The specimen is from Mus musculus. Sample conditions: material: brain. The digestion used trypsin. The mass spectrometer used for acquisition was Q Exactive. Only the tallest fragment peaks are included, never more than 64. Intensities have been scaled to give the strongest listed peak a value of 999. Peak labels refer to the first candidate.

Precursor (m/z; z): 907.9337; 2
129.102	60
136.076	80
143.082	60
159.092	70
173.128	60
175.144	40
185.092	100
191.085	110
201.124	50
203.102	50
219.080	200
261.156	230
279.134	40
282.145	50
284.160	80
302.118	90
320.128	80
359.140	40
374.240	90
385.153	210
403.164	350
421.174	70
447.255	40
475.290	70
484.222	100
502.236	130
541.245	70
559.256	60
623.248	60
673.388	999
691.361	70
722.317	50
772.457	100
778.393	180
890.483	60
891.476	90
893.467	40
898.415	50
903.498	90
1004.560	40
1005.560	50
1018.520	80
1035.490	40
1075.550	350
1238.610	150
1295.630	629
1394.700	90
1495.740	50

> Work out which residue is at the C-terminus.
K (lysine).

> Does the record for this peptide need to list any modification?
The answer is no.

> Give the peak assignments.
261.156: y3+; 374.240: y4+; 475.290: y5+; 673.388: y7+; 772.457: y8+; 903.498: y9+; 1018.520: y10+; 1075.550: y11+; 1238.610: y12+; 1295.630: y13+; 1394.700: y14+; 1495.740: y15+; 219.080: b2+; 320.128: b3+; 421.174: b4+; 129.102: y1-H2O+; 302.118: b3-H2O+; 403.164: b4-H2O+; 502.236: b5-H2O+; 559.256: b6-H2O+; 722.317: b7-H2O+; 191.085: a2+; 173.128: int(TV-CO); 185.092: int(TT-H2O); 201.124: int(TV); 203.102: int(TT); 136.076: imm Y

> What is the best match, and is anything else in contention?
SMTTVGYGDMVPTTIGGK
Certainty: confident

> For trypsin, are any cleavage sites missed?
The peptide contains none.

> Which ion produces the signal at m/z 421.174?
The signal at m/z 421.174 is annotated b4+: the first 4 residues (SMTT), charge 1+.